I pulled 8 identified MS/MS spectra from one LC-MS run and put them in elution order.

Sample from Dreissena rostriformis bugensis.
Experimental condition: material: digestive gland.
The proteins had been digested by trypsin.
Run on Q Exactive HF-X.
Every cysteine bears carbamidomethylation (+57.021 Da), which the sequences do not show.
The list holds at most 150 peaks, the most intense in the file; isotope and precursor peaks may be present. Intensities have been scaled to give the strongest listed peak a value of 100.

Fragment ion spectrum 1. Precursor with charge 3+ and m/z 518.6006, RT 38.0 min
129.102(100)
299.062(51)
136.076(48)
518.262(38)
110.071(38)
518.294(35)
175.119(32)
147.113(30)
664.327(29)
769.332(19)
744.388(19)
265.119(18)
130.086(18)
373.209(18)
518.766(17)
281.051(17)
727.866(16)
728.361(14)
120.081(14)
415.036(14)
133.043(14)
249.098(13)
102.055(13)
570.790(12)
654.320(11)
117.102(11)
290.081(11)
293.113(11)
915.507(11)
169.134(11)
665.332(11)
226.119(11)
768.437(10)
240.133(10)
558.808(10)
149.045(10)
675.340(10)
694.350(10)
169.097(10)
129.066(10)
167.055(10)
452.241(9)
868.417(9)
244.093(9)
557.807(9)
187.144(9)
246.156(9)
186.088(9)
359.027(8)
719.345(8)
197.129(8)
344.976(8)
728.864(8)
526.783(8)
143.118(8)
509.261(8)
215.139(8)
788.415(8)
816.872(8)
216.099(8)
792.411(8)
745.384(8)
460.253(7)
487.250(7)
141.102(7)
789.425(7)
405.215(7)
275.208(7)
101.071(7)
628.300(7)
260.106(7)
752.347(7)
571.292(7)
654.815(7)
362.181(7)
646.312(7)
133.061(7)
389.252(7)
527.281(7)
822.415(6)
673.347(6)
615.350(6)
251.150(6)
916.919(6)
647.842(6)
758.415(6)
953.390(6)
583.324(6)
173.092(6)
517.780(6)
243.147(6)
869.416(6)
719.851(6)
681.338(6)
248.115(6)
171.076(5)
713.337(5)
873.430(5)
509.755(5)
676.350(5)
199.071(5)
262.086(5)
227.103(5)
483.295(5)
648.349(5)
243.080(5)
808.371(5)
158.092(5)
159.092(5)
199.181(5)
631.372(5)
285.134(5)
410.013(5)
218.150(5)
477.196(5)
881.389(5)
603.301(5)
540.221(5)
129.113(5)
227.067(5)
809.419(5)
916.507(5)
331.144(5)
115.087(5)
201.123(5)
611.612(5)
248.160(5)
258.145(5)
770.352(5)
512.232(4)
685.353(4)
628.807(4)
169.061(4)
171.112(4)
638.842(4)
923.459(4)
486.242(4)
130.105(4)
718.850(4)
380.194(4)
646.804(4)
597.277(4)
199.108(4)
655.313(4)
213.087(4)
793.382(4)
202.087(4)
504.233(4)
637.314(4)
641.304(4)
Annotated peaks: 147.113 = y1, 275.208 = y2, 389.252 = y3, 631.372 = y5, 768.437 = y6, 915.507 = y7, 526.783 = y8(2+), 583.324 = y9(2+), 647.842 = y10(2+), 727.866 = y11(2+), 260.106 = b2, 129.102 = y1-H2O, 130.086 = y1-NH3, 638.842 = y10-H2O(2+), 718.850 = y11-H2O(2+), 719.345 = y11-NH3(2+), 102.055 = imm E, 110.071 = imm H, 120.081 = imm F, 133.043 = imm C(cam), 130.105 = y1-H2O isotope, 527.281 = y8(2+) isotope, 648.349 = y10(2+) isotope, 719.851 = y11-NH3(2+) isotope, 728.361 = y11(2+) isotope, 728.864 = y11(2+) 2nd isotope, 916.507 = y7 isotope
Candidate: VCELHFHEINKK
P(correct): 99%
Bond coverage: 10 of 11

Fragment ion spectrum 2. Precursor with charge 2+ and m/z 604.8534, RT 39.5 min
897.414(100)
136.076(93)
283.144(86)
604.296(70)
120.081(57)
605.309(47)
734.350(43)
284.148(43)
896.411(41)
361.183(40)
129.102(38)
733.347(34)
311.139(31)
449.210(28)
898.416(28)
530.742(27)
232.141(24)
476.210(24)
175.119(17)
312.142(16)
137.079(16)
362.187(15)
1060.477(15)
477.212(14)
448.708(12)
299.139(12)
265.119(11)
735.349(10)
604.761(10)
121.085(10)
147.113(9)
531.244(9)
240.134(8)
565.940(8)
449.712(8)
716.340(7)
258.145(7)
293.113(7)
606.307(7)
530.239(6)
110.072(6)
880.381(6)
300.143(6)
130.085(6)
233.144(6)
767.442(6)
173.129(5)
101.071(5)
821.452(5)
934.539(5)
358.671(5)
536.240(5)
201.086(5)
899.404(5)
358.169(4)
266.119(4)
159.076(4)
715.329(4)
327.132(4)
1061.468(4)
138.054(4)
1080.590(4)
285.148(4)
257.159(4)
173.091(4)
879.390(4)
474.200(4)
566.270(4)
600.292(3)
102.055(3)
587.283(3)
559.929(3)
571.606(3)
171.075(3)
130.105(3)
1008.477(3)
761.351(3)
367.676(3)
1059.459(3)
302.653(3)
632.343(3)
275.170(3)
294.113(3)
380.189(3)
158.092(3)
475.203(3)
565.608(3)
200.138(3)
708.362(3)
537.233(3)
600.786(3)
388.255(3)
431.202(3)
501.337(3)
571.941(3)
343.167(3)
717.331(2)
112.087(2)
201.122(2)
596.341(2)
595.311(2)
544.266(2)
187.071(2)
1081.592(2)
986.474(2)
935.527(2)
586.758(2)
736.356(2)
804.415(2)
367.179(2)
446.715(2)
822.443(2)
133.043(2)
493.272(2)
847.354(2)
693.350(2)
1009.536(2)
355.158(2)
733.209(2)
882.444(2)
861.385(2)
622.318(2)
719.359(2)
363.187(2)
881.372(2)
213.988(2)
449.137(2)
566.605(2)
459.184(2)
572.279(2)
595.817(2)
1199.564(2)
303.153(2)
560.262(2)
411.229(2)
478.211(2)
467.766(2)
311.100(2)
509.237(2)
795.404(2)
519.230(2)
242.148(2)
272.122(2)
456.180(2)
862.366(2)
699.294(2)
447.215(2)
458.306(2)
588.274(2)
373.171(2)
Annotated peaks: 147.113 = y1, 275.170 = y2, 388.255 = y3, 501.337 = y4, 767.442 = y6, 1080.590 = y9, 200.138 = b2, 708.362 = b6, 821.452 = b7, 411.229 = b7(2+), 934.539 = b8, 467.766 = b8(2+), 129.102 = y1-H2O, 130.085 = y1-NH3, 257.159 = y2-H2O, 258.145 = y2-NH3, 804.415 = b7-NH3, 596.341 = parent-NH3(2+), 101.071 = imm Q, 102.055 = imm E, 110.072 = imm H, 130.105 = y1-H2O isotope, 1081.592 = y9 isotope
Candidate: KAEIHELLQK
P(correct): 85%
Alternative assignments: IVGHVSDLLQK 5%
Different peptides fit this precursor.
Bond coverage: 7 of 9

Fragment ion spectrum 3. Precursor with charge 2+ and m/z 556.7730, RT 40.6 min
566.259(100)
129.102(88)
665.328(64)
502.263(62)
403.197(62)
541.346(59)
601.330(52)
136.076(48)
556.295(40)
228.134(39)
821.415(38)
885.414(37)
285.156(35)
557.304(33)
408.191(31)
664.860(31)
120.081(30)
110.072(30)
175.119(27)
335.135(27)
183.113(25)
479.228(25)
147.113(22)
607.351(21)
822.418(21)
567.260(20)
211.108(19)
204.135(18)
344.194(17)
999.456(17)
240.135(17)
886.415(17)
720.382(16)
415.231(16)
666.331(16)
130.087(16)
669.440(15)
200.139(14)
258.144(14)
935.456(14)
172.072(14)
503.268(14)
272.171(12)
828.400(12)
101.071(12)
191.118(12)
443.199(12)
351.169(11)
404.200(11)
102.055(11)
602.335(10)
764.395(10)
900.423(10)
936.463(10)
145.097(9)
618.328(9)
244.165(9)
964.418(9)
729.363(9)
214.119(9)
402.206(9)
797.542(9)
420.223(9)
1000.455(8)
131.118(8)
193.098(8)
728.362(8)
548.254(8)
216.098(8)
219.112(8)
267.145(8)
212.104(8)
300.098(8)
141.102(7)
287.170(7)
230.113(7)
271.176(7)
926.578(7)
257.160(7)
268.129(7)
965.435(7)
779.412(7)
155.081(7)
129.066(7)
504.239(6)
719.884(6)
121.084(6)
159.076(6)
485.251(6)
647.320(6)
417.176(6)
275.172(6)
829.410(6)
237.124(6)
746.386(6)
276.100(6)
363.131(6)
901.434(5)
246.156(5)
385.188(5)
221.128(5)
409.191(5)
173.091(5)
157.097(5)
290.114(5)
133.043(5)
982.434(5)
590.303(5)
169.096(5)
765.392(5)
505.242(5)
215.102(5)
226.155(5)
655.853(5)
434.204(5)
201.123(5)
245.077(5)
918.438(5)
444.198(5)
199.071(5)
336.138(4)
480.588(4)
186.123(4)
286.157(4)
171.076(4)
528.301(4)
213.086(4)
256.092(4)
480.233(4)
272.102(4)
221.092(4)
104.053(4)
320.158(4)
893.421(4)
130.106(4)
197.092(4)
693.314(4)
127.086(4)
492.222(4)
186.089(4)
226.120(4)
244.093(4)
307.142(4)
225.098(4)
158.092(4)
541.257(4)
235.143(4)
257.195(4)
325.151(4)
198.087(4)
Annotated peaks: 147.113 = y1, 204.135 = y2, 351.169 = y3, 408.191 = y4, 479.228 = y5, 566.259 = y6, 665.328 = y7, 828.400 = y8, 885.414 = y9, 999.456 = y10, 228.134 = b2, 285.156 = b3, 129.102 = y1-H2O, 130.087 = y1-NH3, 186.123 = y2-H2O, 287.170 = y3-CH4SO, 344.194 = y4-CH4SO, 415.231 = y5-CH4SO, 502.263 = y6-CH4SO, 601.330 = y7-CH4SO, 647.320 = y7-H2O, 764.395 = y8-CH4SO, 821.415 = y9-CH4SO, 434.204 = y9-H2O(2+), 935.456 = y10-CH4SO, 982.434 = y10-NH3, 211.108 = b2-NH3, 267.145 = b3-H2O, 268.129 = b3-NH3, 200.139 = a2, 257.160 = a3, 198.087 = internal-SAG-H2O, 216.098 = internal-SAG, 240.135 = internal-VSA-H2O, 258.144 = internal-VSA, 276.100 = internal-AGM(ox), 320.158 = internal-GYV, 335.135 = internal-NGY, 363.131 = internal-SAGM(ox), 104.053 = imm M, 136.076 = imm Y, 130.106 = y1-H2O isotope, 286.157 = b3 isotope, 336.138 = internal-NGY isotope, 409.191 = y4 isotope, 480.233 = y5 isotope, 503.268 = y6-CH4SO isotope, 567.260 = y6 isotope, 602.335 = y7-CH4SO isotope, 666.331 = y7 isotope, 822.418 = y9-CH4SO isotope, 829.410 = y8 isotope, 886.415 = y9 isotope, 936.463 = y10-CH4SO isotope, 1000.455 = y10 isotope
Candidate: INGYVSAGM(ox)GK
P(correct): 99%
Bond coverage: 10 of 10

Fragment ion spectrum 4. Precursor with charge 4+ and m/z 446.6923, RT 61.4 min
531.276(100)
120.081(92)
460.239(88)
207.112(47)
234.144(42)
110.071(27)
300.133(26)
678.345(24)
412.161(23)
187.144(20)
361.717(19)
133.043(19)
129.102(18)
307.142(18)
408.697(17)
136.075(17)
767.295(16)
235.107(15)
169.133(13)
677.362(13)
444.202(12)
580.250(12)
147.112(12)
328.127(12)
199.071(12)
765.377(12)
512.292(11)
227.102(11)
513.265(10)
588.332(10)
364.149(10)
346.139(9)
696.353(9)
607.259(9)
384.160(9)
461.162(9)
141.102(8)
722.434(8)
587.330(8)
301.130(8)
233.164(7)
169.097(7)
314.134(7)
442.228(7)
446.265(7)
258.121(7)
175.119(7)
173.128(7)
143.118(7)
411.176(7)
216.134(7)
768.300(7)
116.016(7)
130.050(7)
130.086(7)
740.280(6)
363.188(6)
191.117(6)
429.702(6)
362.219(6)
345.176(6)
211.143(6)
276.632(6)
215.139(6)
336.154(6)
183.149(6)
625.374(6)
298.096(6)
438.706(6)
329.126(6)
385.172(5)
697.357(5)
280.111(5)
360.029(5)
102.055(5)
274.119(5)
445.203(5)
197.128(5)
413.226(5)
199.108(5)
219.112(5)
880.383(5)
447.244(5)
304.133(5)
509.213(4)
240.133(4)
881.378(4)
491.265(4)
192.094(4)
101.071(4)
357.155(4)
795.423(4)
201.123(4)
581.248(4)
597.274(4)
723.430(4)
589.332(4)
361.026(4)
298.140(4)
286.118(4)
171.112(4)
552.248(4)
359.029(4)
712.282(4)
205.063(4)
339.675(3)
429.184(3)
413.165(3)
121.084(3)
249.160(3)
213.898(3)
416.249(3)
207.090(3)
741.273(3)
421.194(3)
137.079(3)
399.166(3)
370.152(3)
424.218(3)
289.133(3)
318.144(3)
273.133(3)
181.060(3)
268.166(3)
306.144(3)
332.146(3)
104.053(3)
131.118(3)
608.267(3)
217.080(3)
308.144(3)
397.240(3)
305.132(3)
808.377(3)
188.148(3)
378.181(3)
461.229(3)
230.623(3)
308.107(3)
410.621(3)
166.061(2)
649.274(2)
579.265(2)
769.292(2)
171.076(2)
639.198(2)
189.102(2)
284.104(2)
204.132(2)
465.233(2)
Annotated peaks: 147.112 = y1, 307.142 = y2, 444.202 = y3, 607.259 = y4, 304.133 = y4(2+), 767.295 = y5, 880.383 = y6, 429.184 = b3, 597.274 = b5, 129.102 = y1-H2O, 130.086 = y1-NH3, 289.133 = y2-H2O, 274.119 = b2-H2O, 411.176 = b3-H2O, 412.161 = b3-NH3, 509.213 = b4-NH3, 579.265 = b5-H2O, 580.250 = b5-NH3, 740.280 = b6-NH3, 370.152 = b6-H2O(2+), 101.071 = a1, 329.126 = internal-PAC, 110.071 = imm H, 120.081 = imm F, 133.043 = imm C(cam), 136.075 = imm Y, 121.084 = imm F isotope, 137.079 = imm Y isotope, 308.144 = y2 isotope, 413.165 = b3-NH3 isotope, 445.203 = y3 isotope, 581.248 = b5-NH3 isotope, 608.267 = y4 isotope, 768.300 = y5 isotope, 881.378 = y6 isotope
Candidate: QYHPACFLCYHCK
P(correct): 99%
Bond coverage: 8 of 12

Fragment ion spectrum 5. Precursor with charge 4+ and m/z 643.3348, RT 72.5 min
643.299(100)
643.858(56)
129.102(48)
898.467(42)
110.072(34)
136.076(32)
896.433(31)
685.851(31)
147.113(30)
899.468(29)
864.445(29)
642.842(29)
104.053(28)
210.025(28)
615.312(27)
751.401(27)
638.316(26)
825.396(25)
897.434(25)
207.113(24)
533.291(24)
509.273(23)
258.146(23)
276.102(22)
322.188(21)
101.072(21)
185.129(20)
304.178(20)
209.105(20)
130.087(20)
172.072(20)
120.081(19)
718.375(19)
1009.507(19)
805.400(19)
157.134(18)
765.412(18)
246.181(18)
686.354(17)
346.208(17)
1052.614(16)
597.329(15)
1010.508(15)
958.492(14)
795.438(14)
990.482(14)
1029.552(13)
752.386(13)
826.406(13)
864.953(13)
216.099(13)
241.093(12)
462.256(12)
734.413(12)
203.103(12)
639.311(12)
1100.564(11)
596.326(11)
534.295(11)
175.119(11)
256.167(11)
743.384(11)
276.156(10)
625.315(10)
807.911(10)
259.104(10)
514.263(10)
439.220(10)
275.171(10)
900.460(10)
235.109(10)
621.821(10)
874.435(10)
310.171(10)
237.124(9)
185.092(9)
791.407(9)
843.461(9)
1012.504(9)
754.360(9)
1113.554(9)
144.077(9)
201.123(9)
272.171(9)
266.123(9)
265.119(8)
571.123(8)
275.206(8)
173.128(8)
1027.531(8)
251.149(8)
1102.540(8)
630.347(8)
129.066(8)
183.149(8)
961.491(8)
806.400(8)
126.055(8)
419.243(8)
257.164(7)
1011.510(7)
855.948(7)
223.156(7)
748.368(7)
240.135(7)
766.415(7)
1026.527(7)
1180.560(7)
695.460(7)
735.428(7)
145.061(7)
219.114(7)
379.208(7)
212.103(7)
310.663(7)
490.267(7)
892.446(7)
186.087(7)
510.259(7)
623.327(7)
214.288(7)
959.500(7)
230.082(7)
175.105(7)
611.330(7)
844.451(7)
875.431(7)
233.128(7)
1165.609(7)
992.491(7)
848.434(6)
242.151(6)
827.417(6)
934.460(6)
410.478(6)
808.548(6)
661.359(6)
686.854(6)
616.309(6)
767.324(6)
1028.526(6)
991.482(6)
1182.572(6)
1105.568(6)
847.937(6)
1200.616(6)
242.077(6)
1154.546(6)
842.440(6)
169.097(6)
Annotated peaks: 147.113 = y1, 246.181 = y2, 462.256 = y4, 661.359 = y6, 718.375 = y7, 805.400 = y8, 990.482 = y11, 1200.616 = y13, 209.105 = b2, 322.188 = b3, 419.243 = b4, 533.291 = b5, 310.663 = b6(2+), 748.368 = b7, 992.491 = b9, 1105.568 = b10, 621.821 = b11(2+), 685.851 = b12(2+), 847.937 = b16(2+), 129.102 = y1-H2O, 130.087 = y1-NH3, 258.146 = y5-H2O(2+), 304.178 = b3-H2O, 843.461 = b8-H2O, 1154.546 = b23-NH3(2+), 186.087 = internal-GGA, 216.099 = internal-GAS, 379.208 = internal-LHQ, 101.072 = imm Q, 104.053 = imm M, 110.072 = imm H, 534.295 = b5 isotope, 686.354 = b12(2+) isotope, 686.854 = b12(2+) 2nd isotope, 806.400 = y8 isotope, 848.434 = b16(2+) isotope, 991.482 = y11 isotope
Candidate: HALPNSQIMLHQPLGGASGQATDVK
P(correct): 99%
Bond coverage: 18 of 24

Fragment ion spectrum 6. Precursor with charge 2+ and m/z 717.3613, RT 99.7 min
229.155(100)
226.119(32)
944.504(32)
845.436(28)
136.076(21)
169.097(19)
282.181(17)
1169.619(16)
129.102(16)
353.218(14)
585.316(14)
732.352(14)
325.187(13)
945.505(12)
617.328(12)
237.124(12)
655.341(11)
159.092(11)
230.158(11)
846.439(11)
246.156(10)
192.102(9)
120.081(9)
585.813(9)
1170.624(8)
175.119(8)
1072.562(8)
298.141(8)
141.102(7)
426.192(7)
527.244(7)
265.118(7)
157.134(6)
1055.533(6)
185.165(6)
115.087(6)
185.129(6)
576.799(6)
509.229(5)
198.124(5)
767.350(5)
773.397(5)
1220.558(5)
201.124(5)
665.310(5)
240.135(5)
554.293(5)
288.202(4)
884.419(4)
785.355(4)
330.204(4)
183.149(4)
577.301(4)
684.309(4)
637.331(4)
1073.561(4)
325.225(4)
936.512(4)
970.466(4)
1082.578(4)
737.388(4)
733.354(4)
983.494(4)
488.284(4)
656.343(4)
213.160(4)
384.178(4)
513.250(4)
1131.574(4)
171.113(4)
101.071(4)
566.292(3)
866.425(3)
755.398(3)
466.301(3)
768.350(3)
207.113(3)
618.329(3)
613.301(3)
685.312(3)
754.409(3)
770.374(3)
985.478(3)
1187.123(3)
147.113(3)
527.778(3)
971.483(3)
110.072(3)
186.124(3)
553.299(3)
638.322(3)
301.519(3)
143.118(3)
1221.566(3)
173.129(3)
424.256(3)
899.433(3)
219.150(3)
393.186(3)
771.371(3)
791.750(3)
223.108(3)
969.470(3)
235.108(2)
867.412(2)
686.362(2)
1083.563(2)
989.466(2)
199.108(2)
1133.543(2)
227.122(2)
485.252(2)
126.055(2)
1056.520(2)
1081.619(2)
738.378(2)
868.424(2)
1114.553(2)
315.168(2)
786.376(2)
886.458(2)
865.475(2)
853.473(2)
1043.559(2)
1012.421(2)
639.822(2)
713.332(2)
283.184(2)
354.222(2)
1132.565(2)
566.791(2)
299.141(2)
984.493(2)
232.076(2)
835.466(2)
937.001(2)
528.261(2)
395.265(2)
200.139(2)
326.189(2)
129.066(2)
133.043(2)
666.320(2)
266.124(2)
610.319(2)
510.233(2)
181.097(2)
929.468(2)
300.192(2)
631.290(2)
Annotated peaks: 175.119 = y1, 246.156 = y2, 488.284 = y4, 617.328 = y5, 732.352 = y6, 845.436 = y7, 944.504 = y8, 1072.562 = y9, 1169.619 = y10, 585.316 = y10(2+), 265.118 = b2, 1055.533 = y9-NH3, 527.778 = y9-H2O(2+), 576.799 = y10-NH3(2+), 237.124 = a2, 325.187 = internal-PQV, 553.299 = internal-PQVLD, 101.071 = imm Q, 136.076 = imm Y, 266.124 = b2 isotope, 326.189 = internal-PQV isotope, 577.301 = y10-NH3(2+) isotope, 585.813 = y10(2+) isotope, 618.329 = y5 isotope, 733.354 = y6 isotope, 846.439 = y7 isotope, 945.505 = y8 isotope, 1073.561 = y9 isotope, 1170.624 = y10 isotope
Candidate: YTPQVLDELEAR
P(correct): 90%
Bond coverage: 9 of 11

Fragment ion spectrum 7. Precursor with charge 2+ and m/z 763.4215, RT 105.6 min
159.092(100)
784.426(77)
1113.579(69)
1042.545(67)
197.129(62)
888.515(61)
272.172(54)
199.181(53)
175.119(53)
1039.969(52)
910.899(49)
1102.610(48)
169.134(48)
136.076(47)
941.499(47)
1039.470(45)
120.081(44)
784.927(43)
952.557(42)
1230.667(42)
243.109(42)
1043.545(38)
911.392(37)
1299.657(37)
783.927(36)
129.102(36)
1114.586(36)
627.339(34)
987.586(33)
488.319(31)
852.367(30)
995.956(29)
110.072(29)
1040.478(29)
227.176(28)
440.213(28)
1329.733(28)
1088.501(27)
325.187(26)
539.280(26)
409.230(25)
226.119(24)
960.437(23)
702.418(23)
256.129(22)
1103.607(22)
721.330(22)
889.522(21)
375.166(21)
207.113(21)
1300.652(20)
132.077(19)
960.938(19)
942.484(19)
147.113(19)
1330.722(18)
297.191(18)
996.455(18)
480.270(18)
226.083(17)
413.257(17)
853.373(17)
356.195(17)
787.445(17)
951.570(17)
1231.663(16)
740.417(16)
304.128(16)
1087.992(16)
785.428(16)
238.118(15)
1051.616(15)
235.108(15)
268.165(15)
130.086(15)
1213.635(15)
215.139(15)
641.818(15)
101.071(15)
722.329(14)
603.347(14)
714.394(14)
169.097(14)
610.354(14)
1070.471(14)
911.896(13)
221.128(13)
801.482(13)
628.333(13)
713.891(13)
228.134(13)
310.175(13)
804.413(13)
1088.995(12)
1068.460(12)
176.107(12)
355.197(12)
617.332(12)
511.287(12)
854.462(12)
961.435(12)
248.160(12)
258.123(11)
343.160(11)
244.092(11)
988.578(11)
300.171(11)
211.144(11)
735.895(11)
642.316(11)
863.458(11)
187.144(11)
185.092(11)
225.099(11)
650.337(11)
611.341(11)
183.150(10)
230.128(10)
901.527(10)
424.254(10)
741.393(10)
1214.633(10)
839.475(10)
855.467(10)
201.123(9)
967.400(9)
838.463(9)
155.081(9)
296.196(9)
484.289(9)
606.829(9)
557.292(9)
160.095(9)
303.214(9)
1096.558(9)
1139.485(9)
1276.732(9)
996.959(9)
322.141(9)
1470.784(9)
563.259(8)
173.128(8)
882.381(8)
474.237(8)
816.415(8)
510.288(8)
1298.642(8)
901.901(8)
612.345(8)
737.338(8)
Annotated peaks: 175.119 = y1, 272.172 = y2, 409.230 = y3, 480.270 = y4, 627.339 = y5, 740.417 = y6, 854.462 = y7, 941.499 = y8, 1042.545 = y9, 1113.579 = y10, 557.292 = y10(2+), 1299.657 = y11, 650.337 = y11(2+), 227.176 = b2, 413.257 = b3, 484.289 = b4, 1096.558 = y10-NH3, 641.818 = y11-NH3(2+), 199.181 = a2, 110.072 = imm H, 120.081 = imm F, 159.092 = imm W, 160.095 = imm W isotope, 642.316 = y11-NH3(2+) isotope, 855.467 = y7 isotope, 1043.545 = y9 isotope, 1114.586 = y10 isotope, 1300.652 = y11 isotope
Candidate: LLWATSNLFAHPR
P(correct): 90%
Bond coverage: 11 of 12
Probable co-eluting peptide: VPVQDVSVVDLTVR, charge 2, m/z 763.43; its peaks: 197.129 = b2, 296.196 = b3, 424.254 = b4, 488.319 = y4, 539.280 = b5, 603.347 = y5, 702.418 = y6, 801.482 = y7, 888.515 = y8, 987.586 = y9, 1102.610 = y10, 1230.667 = y11, 1329.733 = y12

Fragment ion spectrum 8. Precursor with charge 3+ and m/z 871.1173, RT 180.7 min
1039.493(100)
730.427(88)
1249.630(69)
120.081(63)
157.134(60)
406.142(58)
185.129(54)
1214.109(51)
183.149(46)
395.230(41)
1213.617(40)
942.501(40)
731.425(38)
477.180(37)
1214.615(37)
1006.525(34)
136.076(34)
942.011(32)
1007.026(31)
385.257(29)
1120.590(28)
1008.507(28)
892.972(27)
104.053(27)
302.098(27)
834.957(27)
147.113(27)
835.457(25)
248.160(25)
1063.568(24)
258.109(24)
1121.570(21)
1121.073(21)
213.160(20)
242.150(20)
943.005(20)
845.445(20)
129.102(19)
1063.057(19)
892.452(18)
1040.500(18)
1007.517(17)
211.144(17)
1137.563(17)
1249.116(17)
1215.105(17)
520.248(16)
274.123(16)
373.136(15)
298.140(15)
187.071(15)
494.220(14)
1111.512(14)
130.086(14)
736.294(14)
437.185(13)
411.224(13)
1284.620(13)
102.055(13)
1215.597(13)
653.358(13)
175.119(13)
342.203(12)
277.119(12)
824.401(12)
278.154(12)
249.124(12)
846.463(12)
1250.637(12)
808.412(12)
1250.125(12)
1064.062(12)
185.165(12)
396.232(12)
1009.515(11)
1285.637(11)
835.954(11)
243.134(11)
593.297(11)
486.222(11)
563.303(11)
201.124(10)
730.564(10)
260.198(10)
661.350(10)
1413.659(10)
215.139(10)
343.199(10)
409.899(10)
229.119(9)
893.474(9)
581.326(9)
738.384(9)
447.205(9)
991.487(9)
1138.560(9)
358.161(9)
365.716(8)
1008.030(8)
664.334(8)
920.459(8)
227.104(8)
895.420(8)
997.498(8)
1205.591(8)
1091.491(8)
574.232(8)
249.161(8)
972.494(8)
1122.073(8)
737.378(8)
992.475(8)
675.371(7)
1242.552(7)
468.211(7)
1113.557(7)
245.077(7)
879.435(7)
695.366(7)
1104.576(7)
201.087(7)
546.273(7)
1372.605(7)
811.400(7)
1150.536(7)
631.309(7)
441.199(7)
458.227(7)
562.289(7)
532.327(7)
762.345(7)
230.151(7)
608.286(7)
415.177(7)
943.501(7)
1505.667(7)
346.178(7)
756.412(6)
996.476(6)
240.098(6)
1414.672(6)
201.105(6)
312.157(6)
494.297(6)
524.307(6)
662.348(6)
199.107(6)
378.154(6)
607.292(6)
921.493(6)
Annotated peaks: 175.119 = y1, 385.257 = y3, 532.327 = y4, 730.427 = y6, 365.716 = y6(2+), 845.445 = y7, 1008.507 = y8, 1137.563 = y9, 1284.620 = y10, 1413.659 = y11, 920.459 = y15(2+), 1249.630 = y21(2+), 213.160 = b2, 342.203 = b3, 675.371 = b6, 972.494 = b9, 991.487 = y8-NH3, 494.297 = b5-H2O, 185.165 = a2, 298.140 = internal-PEA, 346.178 = internal-PTF, 411.224 = internal-PEAL, 524.307 = internal-PEALL, 102.055 = imm E, 120.081 = imm F, 136.076 = imm Y, 731.425 = y6 isotope, 1009.515 = y8 isotope, 1138.560 = y9 isotope, 1250.125 = y21(2+) isotope, 1250.637 = y21(2+) 2nd isotope, 1414.672 = y11 isotope
Candidate: LVEIGYPEALLEFEYDPTFPIR
P(correct): 99%
Bond coverage: 15 of 21